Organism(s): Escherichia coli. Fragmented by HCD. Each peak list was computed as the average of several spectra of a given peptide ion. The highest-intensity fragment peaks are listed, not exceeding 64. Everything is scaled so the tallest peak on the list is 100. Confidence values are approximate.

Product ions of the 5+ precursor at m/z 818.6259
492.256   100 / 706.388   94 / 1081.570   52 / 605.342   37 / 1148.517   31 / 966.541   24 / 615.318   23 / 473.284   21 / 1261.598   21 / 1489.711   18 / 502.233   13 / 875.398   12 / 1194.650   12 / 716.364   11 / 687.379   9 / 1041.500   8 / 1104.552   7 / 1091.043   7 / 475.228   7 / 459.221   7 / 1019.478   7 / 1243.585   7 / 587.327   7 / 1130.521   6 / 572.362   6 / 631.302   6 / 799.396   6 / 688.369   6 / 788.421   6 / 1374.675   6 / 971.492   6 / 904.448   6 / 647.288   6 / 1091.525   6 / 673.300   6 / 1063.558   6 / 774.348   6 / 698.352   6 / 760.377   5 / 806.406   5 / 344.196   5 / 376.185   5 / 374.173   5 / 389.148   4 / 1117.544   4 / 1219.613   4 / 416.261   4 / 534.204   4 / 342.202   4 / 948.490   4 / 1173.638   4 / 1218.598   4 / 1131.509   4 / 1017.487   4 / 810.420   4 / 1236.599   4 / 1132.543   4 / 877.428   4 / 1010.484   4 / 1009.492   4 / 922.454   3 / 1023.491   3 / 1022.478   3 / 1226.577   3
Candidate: SKPFSDMYFLAAEKLNVPIGEILHVGDDLTTDVGGAIR
Estimated probability: 0.60
Fragment ions: 344.196 is y7^2, 416.261 is y4, 473.284 is y5, 572.362 is y6, 687.379 is y7, 788.421 is y8, 799.396 is b14-H2O^2, 971.492 is b17^2